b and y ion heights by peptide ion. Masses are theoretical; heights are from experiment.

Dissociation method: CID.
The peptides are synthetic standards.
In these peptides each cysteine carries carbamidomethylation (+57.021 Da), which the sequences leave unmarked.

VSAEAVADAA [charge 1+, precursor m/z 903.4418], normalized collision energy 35
446.225 20 y5
458.225 90 b5
517.262 30 y6
557.293 200 b6
628.330 230 b7
646.304 20 y7
717.341 20 y8
743.357 360 b8
804.373 10 y9
814.394 999 b9

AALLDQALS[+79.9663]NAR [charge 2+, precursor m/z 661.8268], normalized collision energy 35
246.156 20 y2
256.166 80 b3
360.199 40 y3
369.250 70 b4
484.277 80 b5
527.197 250 y4
534.248 80 y9^2+
590.790 210 y10^2+
612.335 999 b6
626.308 20 y11^2+
640.281 110 y5
683.372 120 b7
711.319 130 y6
796.456 150 b8
839.377 20 y7
954.404 220 y8
1067.488 70 y9
1077.498 10 b10
1148.535 20 b11

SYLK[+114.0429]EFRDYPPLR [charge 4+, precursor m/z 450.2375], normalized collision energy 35
175.119 30 y1
193.132 10 y3^2+
241.658 100 y4^2+
251.103 100 b2
288.203 70 y2
303.666 50 b4^2+
355.194 20 y8^3+
364.187 40 b3
368.187 50 b5^2+
385.256 819 y3
439.547 130 b9^3+
441.721 70 b6^2+
458.754 20 y7^2+
471.898 230 b10^3+
478.921 150 y10^3+
482.309 80 y4
504.249 30 b11^3+
516.616 799 y11^3+
519.772 40 b7^2+
532.288 110 y8^2+
541.944 10 b12^3+
570.970 20 y12^3+
577.285 20 b8^2+
596.809 130 y9^2+
606.325 20 b4
645.372 80 y5
658.817 999 b9^2+
707.344 40 b10^2+

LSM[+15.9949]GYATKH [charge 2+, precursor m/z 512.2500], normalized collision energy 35
156.077 312 y1
201.123 31 b2
284.172 62 y2
348.159 62 b3
385.219 125 y3
412.192 780 y7^2+
456.257 999 y4
568.244 62 b5
619.320 94 y5
639.281 62 b6
676.341 468 y6
740.328 62 b7
823.377 156 y7
868.423 312 b8
910.409 31 y8

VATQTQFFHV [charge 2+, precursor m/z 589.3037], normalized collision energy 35
171.113 30 b2
255.145 120 y2
272.160 70 b3
389.698 30 y6^2+
400.219 60 b4
402.214 140 y3
453.727 70 y7^2+
501.267 70 b5
504.251 999 y8^2+
530.764 470 b9^2+
539.769 150 y9^2+
549.282 350 y4
629.325 120 b6
677.341 170 y5
776.394 60 b7
778.388 450 y6
906.447 130 y7
923.462 70 b8
1007.495 200 y8
1060.521 30 b9
1078.532 10 y9

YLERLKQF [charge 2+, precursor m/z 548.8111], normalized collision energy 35
166.086 30 y1
277.155 240 b2
294.145 100 y2
402.242 60 b6^2+
406.197 20 b3
410.737 70 y6^2+
422.240 50 y3
466.272 999 b7^2+
467.279 90 y7^2+
535.324 20 y4
562.298 70 b4
675.382 90 b5
691.425 70 y5
803.477 759 b6
820.468 230 y6
931.536 30 b7
933.552 20 y7